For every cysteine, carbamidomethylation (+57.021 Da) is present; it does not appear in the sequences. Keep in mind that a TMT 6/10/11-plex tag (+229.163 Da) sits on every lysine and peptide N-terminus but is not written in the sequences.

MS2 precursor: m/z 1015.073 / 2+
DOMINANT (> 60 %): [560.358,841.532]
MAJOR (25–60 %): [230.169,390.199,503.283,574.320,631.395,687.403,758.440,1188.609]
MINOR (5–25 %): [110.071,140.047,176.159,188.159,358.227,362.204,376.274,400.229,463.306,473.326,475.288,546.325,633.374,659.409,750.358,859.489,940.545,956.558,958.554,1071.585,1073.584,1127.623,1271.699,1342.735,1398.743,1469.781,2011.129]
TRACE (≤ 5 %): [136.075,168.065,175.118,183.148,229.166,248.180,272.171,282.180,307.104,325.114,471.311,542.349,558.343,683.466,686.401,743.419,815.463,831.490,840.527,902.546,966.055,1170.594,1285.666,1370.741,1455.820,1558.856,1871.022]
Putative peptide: CLALATVDDPIAPSK
Est. probability: 99%
Modifications: only the fixed ones; Monoisotopic mass: 2028.1331 Da; Share of listed intensity explained: 83%; Cleavages seen: 14 of 14; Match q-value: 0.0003; Source protein: Calcium-transporting ATPase (NEMVEDRAFT_v1g160437, A7RM93); Protein positions: 564-578; Order not fixed by the main ion series: none
Explained peaks: 230.169 intact tag, 282.180 internal-PIA, 362.204 a1, 376.274 y1, 390.199 b1, 463.306 y2, 475.288 a2, 503.283 b2, 542.349 y3-H2O, 546.325 a3, 560.358 y3, 574.320 b3, 631.395 y4, 659.409 a4, 687.403 b4, 758.440 b5, 831.490 a6, 841.532 y6, 859.489 b6, 940.545 b7-H2O, 956.558 y7, 958.554 b7, 1071.585 y8, 1073.584 b8, 1170.594 b9-H2O, 1188.609 b9, 1271.699 y10, 1285.666 b10, 1342.735 y11, 1370.741 a11, 1398.743 b11, 1455.820 y12, 1469.781 b12

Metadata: Organism of origin: Nematostella vectensis. Recorded for this sample: material: decellularized mesoglea (extracellular matrix). The protease here was trypsin. For these measurements the instrument was Q Exactive.